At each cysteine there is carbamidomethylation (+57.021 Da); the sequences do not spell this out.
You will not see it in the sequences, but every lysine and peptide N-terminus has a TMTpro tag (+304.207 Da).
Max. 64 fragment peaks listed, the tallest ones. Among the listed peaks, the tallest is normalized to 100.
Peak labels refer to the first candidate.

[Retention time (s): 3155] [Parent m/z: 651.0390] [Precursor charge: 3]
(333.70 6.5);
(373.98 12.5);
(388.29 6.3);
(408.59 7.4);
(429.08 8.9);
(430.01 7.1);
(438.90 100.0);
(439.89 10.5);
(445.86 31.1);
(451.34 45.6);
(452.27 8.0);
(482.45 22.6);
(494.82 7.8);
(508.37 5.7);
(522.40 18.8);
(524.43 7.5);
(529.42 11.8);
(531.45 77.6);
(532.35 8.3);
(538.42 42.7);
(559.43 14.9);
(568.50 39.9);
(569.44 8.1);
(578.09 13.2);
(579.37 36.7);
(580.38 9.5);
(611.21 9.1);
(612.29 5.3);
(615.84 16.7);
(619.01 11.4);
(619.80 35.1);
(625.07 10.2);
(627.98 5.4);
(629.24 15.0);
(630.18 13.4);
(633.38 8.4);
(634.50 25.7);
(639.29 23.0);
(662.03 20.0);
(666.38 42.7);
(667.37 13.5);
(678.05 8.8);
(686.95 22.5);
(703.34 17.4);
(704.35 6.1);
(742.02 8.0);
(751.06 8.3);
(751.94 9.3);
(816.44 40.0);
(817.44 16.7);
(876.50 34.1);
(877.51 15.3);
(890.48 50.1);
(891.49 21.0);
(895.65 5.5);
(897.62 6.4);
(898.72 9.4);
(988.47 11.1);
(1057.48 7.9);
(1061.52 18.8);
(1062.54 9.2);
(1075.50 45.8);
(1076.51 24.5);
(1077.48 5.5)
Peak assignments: y1 (451.34); y2 (579.37); y3 (666.38); y3^2+ (333.70); y5 (876.50); y5^2+ (438.90); y6^2+ (482.45); y8^2+ (568.50); y9^2+ (625.07); b4 (703.34); b5 (816.44); b7 (988.47); b7^2+ (494.82); b8 (1075.50); b8^2+ (538.42); b11^2+ (686.95); b12^2+ (751.06); y8-18^2+ (559.43); b8-18 (1057.48); b8-18^2+ (529.42); b10-18^2+ (634.50); b11-18^2+ (678.05); b12-18^2+ (742.02); y1 isotope (452.27); y2 isotope (580.38); y3 isotope (667.37); b4 isotope (704.35); b5 isotope (817.44); y5 isotope (877.51); b8 isotope (1076.51)
Hits: {"SPDVIN(deam)GSPISQK": "95%"}
Modified residues: deamidation on N6
Calculated mass: 1950.0919 Da
Backbone bonds with an ion: 7 of 12
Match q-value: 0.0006
Taxon: Homo sapiens
Measured neutral mass: 1950.095 Da
Residues whose order the peaks leave open: S1-V4, N6-G7, P9-I10

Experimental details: Material from Homo sapiens was analysed. Conditions of this sample: material: retina (macular punch inferior to fovea); mixed in multiplex: post-mortem interval 12 h and 18 h, 7 donors; fraction: high pH fraction 22% acetonitrile. Protease for the digest: trypsin. MS2 spectra: CID, acquired on Orbitrap Eclipse. Low-resolution MS/MS; allow 0.5 m/z on fragment masses.